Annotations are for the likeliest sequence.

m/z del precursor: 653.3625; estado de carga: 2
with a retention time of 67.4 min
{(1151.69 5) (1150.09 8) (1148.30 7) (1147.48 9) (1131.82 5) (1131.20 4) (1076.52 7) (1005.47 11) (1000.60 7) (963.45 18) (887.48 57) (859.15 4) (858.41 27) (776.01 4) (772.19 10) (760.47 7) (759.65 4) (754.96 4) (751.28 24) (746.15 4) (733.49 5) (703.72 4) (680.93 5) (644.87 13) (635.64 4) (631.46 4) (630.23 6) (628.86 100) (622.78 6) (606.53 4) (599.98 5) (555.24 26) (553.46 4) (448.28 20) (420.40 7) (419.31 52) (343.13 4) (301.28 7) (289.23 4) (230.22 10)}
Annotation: 289.23 [y2-17]; 301.28 [b1]; 419.31 [y3]; 448.28 [b2]; 630.23 [y5-18]; 772.19 [b5]; 858.41 [y7]; 887.48 [b6]; 1000.60 [b7]; 1005.47 [y8]; 1131.82 [b8]
What it could be:
1) (tmt)-AFPLNDLMR (confidence 0.99)
Mods: a TMT 6/10/11-plex tag on the N-terminus
Calculated mass: 1304.7114 Da
Explained intensity: 40%
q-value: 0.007
Protein: Interferon-induced very large GTPase 1 (Gvin1, Q80SU7)
Position in protein: 1328-1336

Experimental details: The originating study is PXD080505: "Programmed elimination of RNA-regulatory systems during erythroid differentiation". The study covers Homo sapiens and Mus musculus. The sample: material: sorted blood reticulocytes; method: TMT multiplexed, SPS-MS3 with FAIMS; fraction: BPRP fraction 02. Proteins were subjected to digestion with trypsin. Precursor fragmentation: CID. Fragment m/z values are accurate only to about 0.5.